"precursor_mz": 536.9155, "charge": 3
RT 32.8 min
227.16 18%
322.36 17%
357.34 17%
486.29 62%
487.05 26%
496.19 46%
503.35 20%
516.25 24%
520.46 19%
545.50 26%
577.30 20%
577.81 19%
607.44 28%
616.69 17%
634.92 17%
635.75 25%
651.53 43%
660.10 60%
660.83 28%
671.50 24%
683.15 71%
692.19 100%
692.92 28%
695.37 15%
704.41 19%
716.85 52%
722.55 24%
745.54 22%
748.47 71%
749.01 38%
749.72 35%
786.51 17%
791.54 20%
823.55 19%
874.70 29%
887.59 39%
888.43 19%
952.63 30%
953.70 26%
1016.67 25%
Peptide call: LLNDHETDSYVM(ox)R [99%]
Mods: oxidation on M12; Molecular formula: C67H105N19O25S; Calculated mass: 1607.7250 Da; Error: -0.2 ppm; Share of listed intensity explained: 34%; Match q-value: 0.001
What each peak is:
227.16 18% b2+
322.36 17% y2+
357.34 17% unassigned
486.29 62% unassigned
487.05 26% unassigned
496.19 46% unassigned
503.35 20% unassigned
516.25 24% unassigned
520.46 19% unassigned
545.50 26% unassigned
577.30 20% y9++
577.81 19% unassigned
607.44 28% unassigned
616.69 17% unassigned
634.92 17% y10++
635.75 25% unassigned
651.53 43% unassigned
660.10 60% unassigned
660.83 28% unassigned
671.50 24% y5+
683.15 71% unassigned
692.19 100% y11++
692.92 28% unassigned
695.37 15% unassigned
704.41 19% b6-H2O+
716.85 52% unassigned
722.55 24% b6+
745.54 22% unassigned
748.47 71% y12++
749.01 38% unassigned
749.72 35% unassigned
786.51 17% y6+
791.54 20% unassigned
823.55 19% b7+
874.70 29% unassigned
887.59 39% y7+
888.43 19% y7+ isotope
952.63 30% unassigned
953.70 26% unassigned
1016.67 25% y8+

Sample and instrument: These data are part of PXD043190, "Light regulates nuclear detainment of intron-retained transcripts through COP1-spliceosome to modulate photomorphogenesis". The sample was obtained from Arabidopsis thaliana. Peptides were produced with trypsin as the protease. Fragment spectra were generated by HCD and measured on Orbitrap Fusion. Fragment masses are of low resolution, good to about 0.5 m/z.